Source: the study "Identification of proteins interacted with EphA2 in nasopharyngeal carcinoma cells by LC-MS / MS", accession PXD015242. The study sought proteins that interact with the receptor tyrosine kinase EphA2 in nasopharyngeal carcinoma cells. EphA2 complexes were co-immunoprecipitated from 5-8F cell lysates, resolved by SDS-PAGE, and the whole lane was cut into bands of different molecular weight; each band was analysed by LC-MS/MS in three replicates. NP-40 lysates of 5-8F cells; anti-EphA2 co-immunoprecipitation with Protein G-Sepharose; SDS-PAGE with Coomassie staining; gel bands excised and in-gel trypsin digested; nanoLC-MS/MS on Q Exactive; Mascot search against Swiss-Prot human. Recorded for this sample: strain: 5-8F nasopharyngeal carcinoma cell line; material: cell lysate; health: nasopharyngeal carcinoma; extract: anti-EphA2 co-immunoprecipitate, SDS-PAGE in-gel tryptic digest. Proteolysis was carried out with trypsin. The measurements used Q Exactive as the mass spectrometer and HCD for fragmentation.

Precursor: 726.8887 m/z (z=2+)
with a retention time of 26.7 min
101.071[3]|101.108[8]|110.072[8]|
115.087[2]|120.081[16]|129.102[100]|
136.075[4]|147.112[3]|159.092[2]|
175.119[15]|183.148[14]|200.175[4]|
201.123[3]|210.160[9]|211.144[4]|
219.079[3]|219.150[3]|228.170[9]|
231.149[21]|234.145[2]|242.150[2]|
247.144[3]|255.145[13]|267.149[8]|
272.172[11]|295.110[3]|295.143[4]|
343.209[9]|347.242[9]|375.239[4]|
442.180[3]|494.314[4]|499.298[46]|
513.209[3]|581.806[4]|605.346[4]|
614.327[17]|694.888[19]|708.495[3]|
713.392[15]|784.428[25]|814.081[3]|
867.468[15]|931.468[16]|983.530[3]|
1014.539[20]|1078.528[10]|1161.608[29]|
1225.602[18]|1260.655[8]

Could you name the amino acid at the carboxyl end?
Arginine (R)

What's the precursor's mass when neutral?
Computed: 1451.763 Da. Method: (m/z − 1.00728) × 2.

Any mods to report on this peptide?
Yes, this peptide carries oxidation on M5.

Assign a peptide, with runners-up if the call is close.
KVFFM[+15.9949]AVDGVAPR
Confidence: 99%
Also possible: nothing close

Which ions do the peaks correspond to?
y5 at 499.298, y11-CH4SO at 1161.608, y8 at 784.428, y10-CH4SO at 1014.539, precursor-CH4SO++ at 694.888, y11 at 1225.602, y6 at 614.327, y9 at 931.468, imm F at 120.081, y1 at 175.119, y9-CH4SO at 867.468, y7 at 713.392, y2-NH3 at 255.145, y2 at 272.172, y10 at 1078.528, y3 at 343.209, b2-H2O at 210.160, a3 at 347.242, b2 at 228.170, int. FF-CO at 267.149, b12-H2O at 1260.655, a1 at 101.108, b3 at 375.239, b5-CH4SO at 605.346, b2-NH3 at 211.144, int. FF at 295.143, a2 at 200.175, int. FM[+15.9949] at 295.110, int. VF at 247.144, int. FFM[+15.9949] at 442.180, int. VF-CO at 219.150, int. M[+15.9949]A at 219.079

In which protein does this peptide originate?
5'-3' exoribonuclease 1 (XRN1, Q8IZH2), residues 79 to 91.

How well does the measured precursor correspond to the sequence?
Error +2.3 ppm vs. calculated m/z 726.8870.

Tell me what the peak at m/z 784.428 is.
The ion observed at m/z 784.428 is y8. It represents the last 8 residues (AVDGVAPR), charge 1+.